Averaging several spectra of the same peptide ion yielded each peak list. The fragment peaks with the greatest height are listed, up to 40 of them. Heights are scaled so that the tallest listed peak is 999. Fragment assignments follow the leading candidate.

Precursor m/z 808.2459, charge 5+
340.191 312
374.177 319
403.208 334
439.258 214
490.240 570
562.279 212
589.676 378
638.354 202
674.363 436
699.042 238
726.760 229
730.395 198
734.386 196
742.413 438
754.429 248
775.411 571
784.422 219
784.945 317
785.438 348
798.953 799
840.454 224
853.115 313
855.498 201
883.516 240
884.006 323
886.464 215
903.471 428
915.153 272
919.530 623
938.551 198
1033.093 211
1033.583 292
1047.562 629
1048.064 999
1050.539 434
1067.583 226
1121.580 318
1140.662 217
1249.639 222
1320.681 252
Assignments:
PIE internal	340.191
y4	403.208
PIEV internal	439.258
y5	490.240
b17^3+	589.676
PIEVAQ internal	638.354
y7	674.363
b21^3+	726.760
b14^2+	742.413
y8	775.411
b15^2+	798.953
b16^2+	855.498
b17^2+	884.006
y9	903.471
b18^2+	919.530
b20^2+	1033.093
b20^2+ 13C	1033.583
y10	1050.539
y11	1121.580
y12	1249.639
y13	1320.681
Interpretation: LGVPKDQLHPVPAMLLGALNLTPIEVAQAFQTIASGGNR (90%)
Mods: none
Molecular formula: C181H298N50O52S
Backbone bonds with an ion: 16 of 38
Protein: Penicillin-binding protein 1B (mrcB, P02919)
Residues: 596-634
Species: Escherichia coli
Order taken from the database: L1-M14, L19-N20, T22-V26, I33-A34, G36-R39

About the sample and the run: Biological source: Escherichia coli. Note that fragmentation was by HCD.